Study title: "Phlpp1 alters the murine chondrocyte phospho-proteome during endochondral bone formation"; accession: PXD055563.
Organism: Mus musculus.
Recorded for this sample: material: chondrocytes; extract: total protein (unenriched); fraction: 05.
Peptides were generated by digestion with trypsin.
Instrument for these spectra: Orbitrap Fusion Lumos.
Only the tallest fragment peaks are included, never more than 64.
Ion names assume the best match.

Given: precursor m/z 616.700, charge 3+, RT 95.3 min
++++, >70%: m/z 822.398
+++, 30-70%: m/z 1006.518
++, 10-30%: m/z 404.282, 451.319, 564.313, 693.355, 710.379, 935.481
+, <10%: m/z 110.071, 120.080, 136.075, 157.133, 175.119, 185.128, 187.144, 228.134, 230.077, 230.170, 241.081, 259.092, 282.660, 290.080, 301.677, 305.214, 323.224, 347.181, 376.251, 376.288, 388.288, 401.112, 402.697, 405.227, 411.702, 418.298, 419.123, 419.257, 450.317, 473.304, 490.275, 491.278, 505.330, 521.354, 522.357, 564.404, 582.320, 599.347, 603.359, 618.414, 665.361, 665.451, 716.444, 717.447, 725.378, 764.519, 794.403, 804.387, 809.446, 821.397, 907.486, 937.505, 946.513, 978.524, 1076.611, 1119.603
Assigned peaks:
b_3-NH3	693.355
y_1	451.319
b_3	710.379
b_2-H2O	564.313
b_1	419.257
y_3	665.451
F immonium	120.080
b_4	809.446
cleaved tag	305.214
y_2	564.404
Y immonium	136.075
b_5	937.505
b_2	582.320
y_4	764.519
Sequence: (+304.21)-NYQVQFVTLK(+304.21) (high, 99%)
PTMs: a TMTpro tag on the N-terminus and a TMTpro tag on K10; Explained intensity: 29%; Cleavages seen: 9 of 9; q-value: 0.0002; Taxon: Mus musculus; Precursor neutral mass: 1847.078 Da; Stretches of unproven order: none